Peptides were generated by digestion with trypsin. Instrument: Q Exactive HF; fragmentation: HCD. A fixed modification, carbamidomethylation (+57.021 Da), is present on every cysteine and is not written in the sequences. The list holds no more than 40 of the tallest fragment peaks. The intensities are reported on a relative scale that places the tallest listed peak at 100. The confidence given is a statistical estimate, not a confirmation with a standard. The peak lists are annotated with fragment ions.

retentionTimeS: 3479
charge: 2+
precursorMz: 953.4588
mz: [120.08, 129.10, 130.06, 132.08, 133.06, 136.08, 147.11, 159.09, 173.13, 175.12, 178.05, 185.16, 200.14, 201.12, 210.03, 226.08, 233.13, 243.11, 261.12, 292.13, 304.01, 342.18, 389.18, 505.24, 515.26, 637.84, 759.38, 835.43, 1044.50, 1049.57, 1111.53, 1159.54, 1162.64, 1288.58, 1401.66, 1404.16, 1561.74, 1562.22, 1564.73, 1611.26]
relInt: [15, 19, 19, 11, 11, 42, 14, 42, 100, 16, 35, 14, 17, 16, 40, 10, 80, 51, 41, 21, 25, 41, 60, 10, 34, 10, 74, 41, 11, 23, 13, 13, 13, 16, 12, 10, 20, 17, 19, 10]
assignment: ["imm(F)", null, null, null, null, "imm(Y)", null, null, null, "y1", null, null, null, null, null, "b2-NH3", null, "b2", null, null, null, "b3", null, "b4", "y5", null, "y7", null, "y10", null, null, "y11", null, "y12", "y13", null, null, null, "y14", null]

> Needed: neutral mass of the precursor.
First m/z − 1.00728, then × 2: 1904.903 Da.

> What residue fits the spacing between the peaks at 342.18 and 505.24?
Gap 163.06: tyrosine (Y), residue mass 163.06.

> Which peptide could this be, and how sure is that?
NQVYLEDGLDPFPGEGR 0.99

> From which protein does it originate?
UBX domain-containing protein 11 (UBXN11, Q5T124), residues 290 to 306.

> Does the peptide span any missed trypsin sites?
No.

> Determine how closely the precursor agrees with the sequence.
Since the calculated m/z is 953.4525, the error works out to +6.6 ppm.

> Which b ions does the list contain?
b2, b3 and b4.